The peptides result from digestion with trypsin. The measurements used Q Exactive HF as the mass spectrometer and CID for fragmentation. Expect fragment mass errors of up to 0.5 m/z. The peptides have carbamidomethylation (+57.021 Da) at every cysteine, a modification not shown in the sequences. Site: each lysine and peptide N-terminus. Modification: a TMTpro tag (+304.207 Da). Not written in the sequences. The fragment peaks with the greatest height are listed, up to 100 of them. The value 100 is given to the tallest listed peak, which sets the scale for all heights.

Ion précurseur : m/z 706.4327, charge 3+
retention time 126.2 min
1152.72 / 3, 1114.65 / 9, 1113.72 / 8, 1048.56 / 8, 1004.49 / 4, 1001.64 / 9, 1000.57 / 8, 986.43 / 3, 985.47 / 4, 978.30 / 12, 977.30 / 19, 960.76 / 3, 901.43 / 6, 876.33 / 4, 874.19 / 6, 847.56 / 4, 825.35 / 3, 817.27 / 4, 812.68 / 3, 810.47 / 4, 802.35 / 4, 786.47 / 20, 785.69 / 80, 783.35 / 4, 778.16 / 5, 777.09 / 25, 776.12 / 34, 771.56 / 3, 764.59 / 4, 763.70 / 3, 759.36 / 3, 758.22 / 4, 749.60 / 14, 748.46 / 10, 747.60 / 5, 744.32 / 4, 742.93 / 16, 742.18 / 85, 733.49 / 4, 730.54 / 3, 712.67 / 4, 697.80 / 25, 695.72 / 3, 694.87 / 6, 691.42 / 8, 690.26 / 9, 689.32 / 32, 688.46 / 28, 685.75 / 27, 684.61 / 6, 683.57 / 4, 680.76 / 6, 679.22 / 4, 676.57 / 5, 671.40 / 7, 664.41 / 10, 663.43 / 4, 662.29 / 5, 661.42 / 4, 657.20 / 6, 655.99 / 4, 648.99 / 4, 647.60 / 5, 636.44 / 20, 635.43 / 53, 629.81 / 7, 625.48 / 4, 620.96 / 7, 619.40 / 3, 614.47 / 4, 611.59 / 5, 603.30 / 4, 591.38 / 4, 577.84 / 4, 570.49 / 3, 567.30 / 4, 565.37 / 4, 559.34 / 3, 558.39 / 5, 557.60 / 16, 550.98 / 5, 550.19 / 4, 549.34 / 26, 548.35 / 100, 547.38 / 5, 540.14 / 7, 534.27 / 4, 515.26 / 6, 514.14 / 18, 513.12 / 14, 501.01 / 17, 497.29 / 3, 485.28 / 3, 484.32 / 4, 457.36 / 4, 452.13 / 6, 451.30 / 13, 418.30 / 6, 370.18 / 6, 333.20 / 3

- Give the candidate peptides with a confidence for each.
  * IPDSIAVIQQLSPK | 0.99

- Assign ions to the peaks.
  418.30: b1, 451.30: y1, 501.01: b7²⁺, 548.35: y2, 549.34: y2+i, 557.60: b8²⁺, 635.43: y3, 636.44: y3+i, 685.75: b10²⁺, 689.32: a4, 742.18: b11²⁺, 748.46: y4, 785.69: b12²⁺, 901.43: b6, 1000.57: b7, 1113.72: b8

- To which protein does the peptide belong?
  Sterile alpha motif domain-containing protein 9 (SAMD9, Q5K651), residues 847 to 860.

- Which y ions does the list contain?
  y1, y2, y3 and y4.